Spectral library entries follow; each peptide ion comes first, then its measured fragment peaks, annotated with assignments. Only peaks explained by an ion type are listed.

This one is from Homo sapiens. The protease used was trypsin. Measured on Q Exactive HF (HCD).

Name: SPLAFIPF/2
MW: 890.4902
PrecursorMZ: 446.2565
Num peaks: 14
70.066 100 imm. P
86.097 24 imm. L/I
120.082 9 imm. F
157.098 3 a_2
185.094 4 b_2
263.140 62 y_2
280.169 3 b_3-18
282.182 7 int(PLA)
298.181 6 b_3
369.216 18 b_4
488.293 8 a_5
498.276 5 b_5-18
516.283 15 b_5
629.362 4 b_6
Estimated probability: 98%